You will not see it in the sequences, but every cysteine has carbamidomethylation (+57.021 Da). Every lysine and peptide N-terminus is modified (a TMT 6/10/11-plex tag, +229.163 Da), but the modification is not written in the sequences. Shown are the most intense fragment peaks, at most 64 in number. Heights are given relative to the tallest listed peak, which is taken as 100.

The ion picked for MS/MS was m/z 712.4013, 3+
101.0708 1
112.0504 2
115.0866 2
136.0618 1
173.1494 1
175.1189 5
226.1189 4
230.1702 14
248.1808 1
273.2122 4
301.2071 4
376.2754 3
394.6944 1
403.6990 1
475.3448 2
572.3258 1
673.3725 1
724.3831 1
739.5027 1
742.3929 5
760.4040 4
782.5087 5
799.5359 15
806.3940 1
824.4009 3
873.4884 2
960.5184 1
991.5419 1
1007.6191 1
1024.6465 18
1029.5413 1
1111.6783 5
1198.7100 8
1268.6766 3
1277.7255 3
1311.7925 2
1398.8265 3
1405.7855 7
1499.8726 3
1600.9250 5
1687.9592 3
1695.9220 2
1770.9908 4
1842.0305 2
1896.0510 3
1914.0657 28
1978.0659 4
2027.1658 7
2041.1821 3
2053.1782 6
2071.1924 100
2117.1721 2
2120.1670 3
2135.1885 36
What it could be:
  AM[+15.9949]STTSISSPQPGKLR, probability 0.99
PTMs: oxidation on M2; Mass error: -0.1 ppm; Share of listed intensity explained: 43%; Cleavages seen: 11 of 15; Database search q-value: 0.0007; Taxon: Homo sapiens; Measured neutral mass: 2134.182 Da; Stretches of unproven order: P10-Q11, P12-L15
Annotation:
y1: 175.1189
y5: 799.5359
y7: 1024.6465
y8: 1111.6783
y9: 1198.7100
y10: 1311.7925
y11: 1398.8265
y12: 1499.8726
y13: 1600.9250
y14: 1687.9592
b1: 301.2071
b6: 824.4009
y5-NH3: 782.5087
y7-NH3: 1007.6191
y15-CH4SO: 1770.9908
b4-CH4SO: 572.3258
b5-CH4SO: 673.3725
b6-CH4SO: 760.4040
b6-H2O: 806.3940
b7-CH4SO: 873.4884
b8-CH4SO: 960.5184
a1: 273.2122
parent: 2135.1885
imm. Q: 101.0708
whole tag: 230.1702

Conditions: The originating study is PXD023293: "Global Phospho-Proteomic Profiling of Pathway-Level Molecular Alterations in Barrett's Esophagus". Sample species: Homo sapiens. Biopsies lysed in 8 M urea, homogenized, reduced/alkylated, trypsin digested, TMT-11plex labelled and pooled; offline reverse-phase fractionation (discovery cohort); TiO2 phosphopeptide enrichment; Easy nLC 1200 nanoflow LC on Q Exactive HF-X, HCD; MaxQuant search. Recorded for this sample: material: esophageal biopsy; multiplexed: Barrett's esophagus, paired adjacent normal and non-Barrett's control biopsies. Peptides were produced with trypsin as the protease. Spectra from Q Exactive HF-X. The software merged each recognised isotope cluster into one peak at charge 1.